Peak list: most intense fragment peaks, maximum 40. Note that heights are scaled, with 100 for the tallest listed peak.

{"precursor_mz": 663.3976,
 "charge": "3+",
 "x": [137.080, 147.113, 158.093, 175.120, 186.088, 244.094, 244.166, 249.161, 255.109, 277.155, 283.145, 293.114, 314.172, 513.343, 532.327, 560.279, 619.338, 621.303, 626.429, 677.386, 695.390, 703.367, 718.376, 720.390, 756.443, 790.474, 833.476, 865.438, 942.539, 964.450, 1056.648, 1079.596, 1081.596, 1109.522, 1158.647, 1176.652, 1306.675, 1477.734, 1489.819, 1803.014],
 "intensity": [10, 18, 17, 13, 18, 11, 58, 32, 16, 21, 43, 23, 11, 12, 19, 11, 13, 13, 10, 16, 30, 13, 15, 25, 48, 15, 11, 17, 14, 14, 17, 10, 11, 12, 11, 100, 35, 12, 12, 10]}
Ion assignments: [(147.113, "y1"), (249.161, "a2"), (277.155, "b2"), (619.338, "y5"), (703.367, "y6-NH3"), (720.390, "y6"), (833.476, "y7"), (1056.648, "b10")]
Sequence: LYLTKPLGIGVLTTAEK(carb)K, speculative
Measured neutral mass: 1987.171 Da

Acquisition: The sample under study is from Enterobacter cloacae. Sample details: strain: ATCC 23355; material: cell lysate; extract: streptavidin enrichment of click-labelled proteins. Protein digestion was performed with trypsin. Recorded on Q Exactive Plus. Charge deconvolution was applied to those fragments whose charge was readable.